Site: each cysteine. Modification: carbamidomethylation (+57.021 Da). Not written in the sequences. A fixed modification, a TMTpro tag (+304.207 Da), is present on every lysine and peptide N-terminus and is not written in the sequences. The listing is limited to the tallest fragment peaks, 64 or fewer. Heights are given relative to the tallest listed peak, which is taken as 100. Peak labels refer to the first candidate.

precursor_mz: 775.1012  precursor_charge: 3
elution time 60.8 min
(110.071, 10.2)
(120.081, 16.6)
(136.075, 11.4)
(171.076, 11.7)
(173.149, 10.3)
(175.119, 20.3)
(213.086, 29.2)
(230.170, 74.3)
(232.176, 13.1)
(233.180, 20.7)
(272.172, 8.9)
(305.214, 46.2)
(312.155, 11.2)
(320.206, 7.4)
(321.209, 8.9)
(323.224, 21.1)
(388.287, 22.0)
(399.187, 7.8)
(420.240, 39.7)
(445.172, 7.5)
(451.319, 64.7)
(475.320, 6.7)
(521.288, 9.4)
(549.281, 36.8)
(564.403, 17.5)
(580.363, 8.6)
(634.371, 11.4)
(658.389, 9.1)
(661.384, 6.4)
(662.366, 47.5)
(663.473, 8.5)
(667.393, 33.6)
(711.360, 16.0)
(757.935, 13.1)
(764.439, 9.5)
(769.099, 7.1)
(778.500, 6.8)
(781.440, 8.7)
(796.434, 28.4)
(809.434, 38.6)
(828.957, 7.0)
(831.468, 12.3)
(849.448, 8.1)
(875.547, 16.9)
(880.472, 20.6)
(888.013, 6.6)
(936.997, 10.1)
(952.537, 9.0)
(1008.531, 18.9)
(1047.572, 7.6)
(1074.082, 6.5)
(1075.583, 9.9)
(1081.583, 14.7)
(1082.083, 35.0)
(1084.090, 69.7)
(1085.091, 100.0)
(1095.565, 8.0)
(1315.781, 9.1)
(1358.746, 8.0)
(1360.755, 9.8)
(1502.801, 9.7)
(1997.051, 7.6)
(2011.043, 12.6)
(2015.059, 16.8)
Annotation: immonium F (120.081), tag ion (305.214), b1+ (420.240), y1+ (451.319), a2+ (521.288), b2+ (549.281), y2+ (580.363), a3+ (634.371), y6++ (658.389), b3+ (662.366), y3+ (667.393), y8++ (757.935), b8++ (764.439), precursor-H2O+++ (769.099), a4+ (781.440), y4+ (796.434), b4+ (809.434), b9++ (828.957), y9++ (831.468), b5+ (880.472), y10++ (888.013), b11++ (936.997), y11++ (952.537), b6+ (1008.531), b7+ (1095.565), y6+ (1315.781)
Assignment: DEIFAQSKESEK
Confidence: 99%
Formula: C84[13C]21H170N18[15N]6O33 | Calculated monoisotopic mass: 2322.2889 Da | Mass error: -3.1 ppm | Share of listed intensity explained: 43% | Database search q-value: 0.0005 | Protein match: Myosin-10 (MYH10, P35580) | Precursor neutral mass: 2322.282 Da

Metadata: The sample comes from Homo sapiens. Proteolytic enzyme: trypsin. The peptide ions were fragmented by HCD; the mass spectrometer was Orbitrap Exploris 480.